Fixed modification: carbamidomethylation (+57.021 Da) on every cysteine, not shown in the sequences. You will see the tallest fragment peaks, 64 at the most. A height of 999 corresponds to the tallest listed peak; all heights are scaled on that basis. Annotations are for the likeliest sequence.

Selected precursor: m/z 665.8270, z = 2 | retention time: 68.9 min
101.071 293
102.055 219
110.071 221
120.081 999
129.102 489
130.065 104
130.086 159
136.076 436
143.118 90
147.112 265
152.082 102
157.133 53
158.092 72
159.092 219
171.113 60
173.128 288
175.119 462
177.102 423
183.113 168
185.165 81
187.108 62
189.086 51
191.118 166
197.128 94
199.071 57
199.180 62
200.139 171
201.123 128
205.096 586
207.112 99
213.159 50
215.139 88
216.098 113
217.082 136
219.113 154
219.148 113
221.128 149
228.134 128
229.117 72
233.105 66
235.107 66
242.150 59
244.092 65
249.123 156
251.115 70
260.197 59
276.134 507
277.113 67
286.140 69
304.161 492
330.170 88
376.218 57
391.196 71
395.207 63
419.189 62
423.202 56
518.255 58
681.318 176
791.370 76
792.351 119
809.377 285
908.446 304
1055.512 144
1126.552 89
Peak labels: 101.07 (immonium Q), 102.06 (immonium E), 120.08 (immonium F), 136.08 (immonium Y), 158.09 (y1-NH3), 175.12 (y1), 177.10 (a2), 191.12 (internal FA-CO), 200.14 (internal VQ-CO), 205.10 (b2), 219.11 (internal FA), 228.13 (internal VQ), 276.13 (b3), 304.16 (y2), 391.20 (internal VQY), 395.21 (a4), 419.19 (y3), 423.20 (b4), 518.26 (y4), 681.32 (y5), 791.37 (y6-H2O), 792.35 (y6-NH3), 809.38 (y6), 908.45 (y7), 1055.51 (y8), 1126.55 (y9)
Best match: GFAFVQYVN[Deamidated]ER
Chance of being right: 99%
Formula: C62H87N15O18; Calculated mass: 1329.6354 Da; Precursor error: +3.1 ppm; Explained intensity: 60%; Cleavages seen: 9 of 10; Protein: Heterogeneous nuclear ribonucleoproteins C1/C2 (HNRNPC, P07910); Residues: 51-61; Organism: Homo sapiens; Precursor neutral mass: 1329.639 Da

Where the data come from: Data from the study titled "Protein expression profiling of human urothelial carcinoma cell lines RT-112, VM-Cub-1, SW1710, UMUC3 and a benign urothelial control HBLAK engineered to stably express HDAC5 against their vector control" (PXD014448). This one is from Homo sapiens. Experimental condition: strain: UM-UC-3; material: cultured cells; genotype: HDAC5 overexpression (lentiviral); health: urothelial carcinoma; medium: DMEM GlutaMAX with 10% fetal calf serum. Protein digestion was performed with trypsin. Mass spectrometer Q Exactive, fragmentation HCD.